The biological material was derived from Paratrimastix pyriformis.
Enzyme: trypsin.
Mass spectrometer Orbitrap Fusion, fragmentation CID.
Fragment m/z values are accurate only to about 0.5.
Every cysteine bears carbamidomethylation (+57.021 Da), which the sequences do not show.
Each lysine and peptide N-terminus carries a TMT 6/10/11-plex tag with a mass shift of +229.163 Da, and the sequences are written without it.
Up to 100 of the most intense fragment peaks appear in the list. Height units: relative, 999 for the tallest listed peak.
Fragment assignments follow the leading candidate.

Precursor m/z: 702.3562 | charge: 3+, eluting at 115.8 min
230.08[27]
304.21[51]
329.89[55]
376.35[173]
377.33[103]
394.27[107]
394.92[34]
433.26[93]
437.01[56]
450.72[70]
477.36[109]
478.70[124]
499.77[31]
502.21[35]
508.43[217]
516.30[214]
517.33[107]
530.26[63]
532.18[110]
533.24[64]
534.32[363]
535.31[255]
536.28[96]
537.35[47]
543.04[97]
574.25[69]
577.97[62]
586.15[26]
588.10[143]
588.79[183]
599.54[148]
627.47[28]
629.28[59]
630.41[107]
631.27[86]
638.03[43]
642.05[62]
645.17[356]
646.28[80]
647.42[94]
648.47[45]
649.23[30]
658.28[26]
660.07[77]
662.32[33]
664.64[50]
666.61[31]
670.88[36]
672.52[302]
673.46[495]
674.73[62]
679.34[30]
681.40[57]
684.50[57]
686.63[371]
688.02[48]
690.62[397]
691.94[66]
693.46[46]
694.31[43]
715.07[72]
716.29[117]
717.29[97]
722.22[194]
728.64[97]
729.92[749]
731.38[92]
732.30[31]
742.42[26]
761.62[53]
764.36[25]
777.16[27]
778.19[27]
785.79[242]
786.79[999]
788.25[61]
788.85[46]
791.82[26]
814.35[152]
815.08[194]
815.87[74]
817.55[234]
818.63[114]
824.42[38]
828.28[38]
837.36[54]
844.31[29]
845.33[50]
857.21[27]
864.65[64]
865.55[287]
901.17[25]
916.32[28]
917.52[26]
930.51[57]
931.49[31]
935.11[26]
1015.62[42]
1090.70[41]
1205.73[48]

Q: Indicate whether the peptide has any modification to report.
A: None.

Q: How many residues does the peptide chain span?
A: It contains 15 residues.

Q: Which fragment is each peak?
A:
* 304.21 = y2 +ER
* 433.26 = y3 +E
* 532.18 = y4 +V
* 645.17 = y5 +L
* 716.29 = y6 +A
* 817.55 = y7 +T
* 930.51 = y8 +L
* 530.26 = b2 +YH
* 658.28 = b3 +Q
* 394.27 = b4 2+ +E
* 508.43 = b6 2+ +LD
* 588.10 = b7 2+ +C
* 502.21 = a2
* 630.41 = a3
* 686.63 = b9-H2O 2+ or b9-NH3 2+
* 722.22 = b10-NH3 2+ or b10-H2O 2+
* 646.28 = y5 13C
* 818.63 = y7 13C
* 931.49 = y8 13C

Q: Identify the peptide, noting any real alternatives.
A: YHQELDCLTALVEER (99%)